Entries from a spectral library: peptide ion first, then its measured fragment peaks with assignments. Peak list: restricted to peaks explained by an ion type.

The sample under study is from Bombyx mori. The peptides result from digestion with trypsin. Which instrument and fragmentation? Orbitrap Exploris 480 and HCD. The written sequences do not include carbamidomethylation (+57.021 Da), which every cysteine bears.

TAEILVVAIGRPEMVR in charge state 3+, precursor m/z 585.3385
peak 155.082 I=4 (b2-H2O);
peak 171.151 I=4 (internal VV-CO);
peak 173.092 I=69 (b2);
peak 175.119 I=24 (y1);
peak 185.165 I=7 (internal LV-CO);
peak 199.145 I=3 (internal VV);
peak 199.181 I=5 (internal IL-CO);
peak 201.088 I=6 (internal AE);
peak 213.161 I=8 (internal LV);
peak 215.139 I=13 (internal EI-CO);
peak 227.176 I=8 (internal IL);
peak 243.135 I=11 (internal EI);
peak 270.182 I=3 (internal VVA);
peak 274.142 I=2 (a3);
peak 284.123 I=4 (b3-H2O);
peak 302.135 I=50 (b3);
peak 312.227 I=2 (internal LVV);
peak 314.173 I=5 (internal AEI);
peak 326.245 I=4 (internal ILV);
peak 338.209 I=4 (internal EIL-H2O);
peak 356.219 I=6 (internal EIL);
peak 383.264 I=5 (internal LVVA);
peak 387.225 I=4 (a4);
peak 397.211 I=2 (b4-H2O);
peak 405.229 I=9 (y3);
peak 415.220 I=8 (b4);
peak 422.727 I=5 (y7²⁺);
peak 479.272 I=6 (y8²⁺);
peak 514.789 I=21 (y9²⁺);
peak 528.305 I=3 (b5);
peak 564.323 I=49 (y10²⁺);
peak 605.344 I=2 (y11-NH3²⁺);
peak 613.857 I=77 (y11²⁺);
peak 631.321 I=11 (y5);
peak 670.399 I=100 (y12²⁺);
peak 726.942 I=69 (y13²⁺);
peak 791.463 I=86 (y14²⁺);
peak 826.983 I=15 (y15²⁺);
peak 940.506 I=9 (y8-NH3);
peak 1011.544 I=12 (y9-NH3);
peak 1028.567 I=3 (y9);
peak 1110.615 I=9 (y10-NH3);
peak 1209.672 I=2 (y11-NH3)
Match probability: 99%

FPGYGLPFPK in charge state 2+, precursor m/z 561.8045
peak 120.081 I=100 (imm(F));
peak 127.087 I=9 (internal PG-CO);
peak 129.103 I=23 (y1-H2O);
peak 130.087 I=8 (y1-NH3);
peak 136.076 I=28 (imm(Y));
peak 147.113 I=18 (y1);
peak 155.082 I=22 (internal PG);
peak 217.134 I=29 (a2);
peak 226.155 I=13 (y2-H2O);
peak 244.166 I=71 (y2);
peak 245.129 I=24 (b2);
peak 278.116 I=5 (internal GYG);
peak 302.150 I=7 (b3);
peak 318.146 I=6 (internal PGY);
peak 375.167 I=7 (internal PGYG);
peak 601.372 I=4 (y5);
peak 607.325 I=8 (a6);
peak 635.319 I=10 (b6);
peak 658.394 I=17 (y6);
peak 704.382 I=6 (a7);
peak 732.373 I=9 (b7);
peak 821.458 I=16 (y7);
peak 878.479 I=50 (y8);
peak 975.532 I=11 (y9)
Match probability: 99%

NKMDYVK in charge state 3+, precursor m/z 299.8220
peak 104.053 I=13 (imm(M));
peak 129.102 I=59 (y1-H2O);
peak 130.087 I=53 (y1-NH3);
peak 136.076 I=100 (imm(Y));
peak 147.113 I=73 (y1);
peak 205.127 I=4 (y3²⁺);
peak 226.121 I=8 (b2-NH3);
peak 228.172 I=5 (y2-H2O);
peak 243.146 I=5 (b2);
peak 246.182 I=39 (y2);
peak 247.075 I=3 (internal MD);
peak 251.103 I=9 (internal DY-CO);
peak 279.099 I=8 (internal DY);
peak 409.245 I=11 (y3);
peak 410.141 I=3 (internal MDY);
peak 489.213 I=4 (b4);
peak 506.262 I=3 (y4-H2O);
peak 524.273 I=11 (y4);
peak 655.314 I=5 (y5)
Match probability: 99%

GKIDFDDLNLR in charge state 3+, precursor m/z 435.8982
peak 141.102 I=3 (b3-H2O²⁺);
peak 158.093 I=11 (y1-NH3);
peak 175.119 I=100 (y1);
peak 186.124 I=10 (b2);
peak 271.178 I=3 (y2-NH3);
peak 281.198 I=3 (b3-H2O);
peak 288.204 I=10 (y2);
peak 299.209 I=4 (b3);
peak 385.219 I=7 (y3-NH3);
peak 402.247 I=29 (y3);
peak 414.235 I=8 (b4);
peak 515.332 I=10 (y4);
peak 561.310 I=3 (b5);
peak 630.361 I=9 (y5);
peak 745.386 I=3 (y6);
peak 791.360 I=6 (b7)
Match probability: 99%

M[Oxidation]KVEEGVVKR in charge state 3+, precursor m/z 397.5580
peak 158.092 I=17 (y1-NH3);
peak 175.119 I=93 (y1);
peak 201.645 I=20 (y3²⁺);
peak 212.140 I=14 (b2-CH4SO);
peak 279.690 I=30 (y5²⁺);
peak 303.214 I=42 (y2);
peak 335.207 I=12 (y6-H2O²⁺);
peak 376.226 I=36 (precursor-CH4SO³⁺);
peak 399.729 I=20 (y7-H2O²⁺);
peak 402.284 I=100 (y3);
peak 408.731 I=14 (y7²⁺);
peak 458.269 I=31 (y8²⁺);
peak 501.354 I=13 (y4);
peak 504.250 I=10 (b4);
peak 558.375 I=36 (y5);
peak 626.313 I=9 (b6-CH4SO);
peak 687.417 I=26 (y6);
peak 690.310 I=16 (b6);
peak 816.459 I=30 (y7)
Match probability: 99%